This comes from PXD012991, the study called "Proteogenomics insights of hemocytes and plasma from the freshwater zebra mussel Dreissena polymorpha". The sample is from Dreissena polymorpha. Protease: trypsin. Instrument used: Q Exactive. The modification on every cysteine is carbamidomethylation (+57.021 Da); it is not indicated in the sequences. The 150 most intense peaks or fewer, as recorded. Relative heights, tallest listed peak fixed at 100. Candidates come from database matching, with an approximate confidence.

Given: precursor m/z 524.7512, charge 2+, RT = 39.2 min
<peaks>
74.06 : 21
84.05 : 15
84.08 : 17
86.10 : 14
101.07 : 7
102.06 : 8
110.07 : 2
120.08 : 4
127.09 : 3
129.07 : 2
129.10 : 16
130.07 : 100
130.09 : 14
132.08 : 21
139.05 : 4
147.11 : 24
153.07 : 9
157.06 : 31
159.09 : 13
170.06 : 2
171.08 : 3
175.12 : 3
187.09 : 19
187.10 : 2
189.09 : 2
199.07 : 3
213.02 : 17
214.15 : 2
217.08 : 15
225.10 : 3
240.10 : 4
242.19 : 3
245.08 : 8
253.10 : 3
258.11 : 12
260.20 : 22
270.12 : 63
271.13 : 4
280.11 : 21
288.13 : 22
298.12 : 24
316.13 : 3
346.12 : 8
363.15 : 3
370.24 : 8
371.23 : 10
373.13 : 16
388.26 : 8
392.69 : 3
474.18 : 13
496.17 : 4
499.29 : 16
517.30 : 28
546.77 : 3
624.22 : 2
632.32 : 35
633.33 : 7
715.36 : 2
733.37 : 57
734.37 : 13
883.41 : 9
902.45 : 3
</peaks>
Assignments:
ion	m/z
y1 +K	147.11
y2 +L	260.20
y3 +Q	388.26
y4 +E	517.30
y5 +D	632.32
y6 +T	733.37
b2 +EW	316.13
y1-H2O	129.10
y1-NH3	130.09
y2-H2O	242.19
y3-H2O	370.24
y3-NH3	371.23
y4-H2O	499.29
y6-H2O	715.36
b2-H2O	298.12
a1	102.06
a2	288.13
int. TDE	346.12
int. DEQ	373.13
int. TDEQ	474.18
immonium T	74.06
immonium E-H2O	84.05
immonium K-NH3	84.08
immonium L/I	86.10
immonium Q	101.07
immonium W	159.09
y5 iso1	633.33
y6 iso1	734.37
Peptide: EWTDEQLK, probability 0.99
Formula: C46H69N11O17; Monoisotopic mass: 1047.4873 Da; Precursor mass error: +0.5 ppm; Protein match: Transgelin (DPMN_050046, A0A9D4CG07); Location: 154-161; Neutral mass: 1047.488 Da